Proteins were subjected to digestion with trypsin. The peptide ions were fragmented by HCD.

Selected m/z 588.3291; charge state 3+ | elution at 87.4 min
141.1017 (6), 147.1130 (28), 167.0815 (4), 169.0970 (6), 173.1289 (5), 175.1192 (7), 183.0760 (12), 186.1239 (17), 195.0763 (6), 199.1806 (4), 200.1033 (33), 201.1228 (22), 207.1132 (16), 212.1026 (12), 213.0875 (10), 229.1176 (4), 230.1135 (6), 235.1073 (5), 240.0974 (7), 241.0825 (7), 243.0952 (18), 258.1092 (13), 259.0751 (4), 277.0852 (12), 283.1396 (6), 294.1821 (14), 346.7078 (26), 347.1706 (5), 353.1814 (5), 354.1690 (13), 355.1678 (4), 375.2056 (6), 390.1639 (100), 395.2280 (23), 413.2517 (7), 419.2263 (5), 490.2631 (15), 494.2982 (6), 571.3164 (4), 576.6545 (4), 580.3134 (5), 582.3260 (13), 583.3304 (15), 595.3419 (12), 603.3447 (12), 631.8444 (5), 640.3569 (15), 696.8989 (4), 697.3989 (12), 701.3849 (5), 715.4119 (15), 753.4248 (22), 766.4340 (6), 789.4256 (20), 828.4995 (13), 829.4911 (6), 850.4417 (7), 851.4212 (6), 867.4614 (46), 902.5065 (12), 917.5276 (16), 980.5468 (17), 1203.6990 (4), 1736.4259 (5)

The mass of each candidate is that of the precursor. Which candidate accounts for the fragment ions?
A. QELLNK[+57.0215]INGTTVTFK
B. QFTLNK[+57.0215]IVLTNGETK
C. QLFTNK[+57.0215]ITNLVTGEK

A.

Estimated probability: 90%
Explained peaks:
| m/z | ion |
|---|---|
| 147.1130 | y1+ |
| 230.1135 | a2+ |
| 240.0974 | b2-H2O+ |
| 241.0825 | b2-NH3+ |
| 258.1092 | b2+ |
| 294.1821 | y2+ |
| 353.1814 | b3-H2O+ |
| 354.1690 | b3-NH3+ |
| 395.2280 | y3+ |
| 413.2517 | internal LNK[+57.0215] |
| 494.2982 | y4+ |
| 580.3134 | b5-H2O+ |
| 582.3260 | precursor-H2O+++ |
| 583.3304 | y10++ |
| 595.3419 | y5+ |
| 631.8444 | y11-NH3++ |
| 640.3569 | y11++ |
| 696.8989 | y12++ |
| 753.4248 | y7+ |
| 850.4417 | y8-NH3+ |
| 867.4614 | y8+ |
| 980.5468 | y9+ |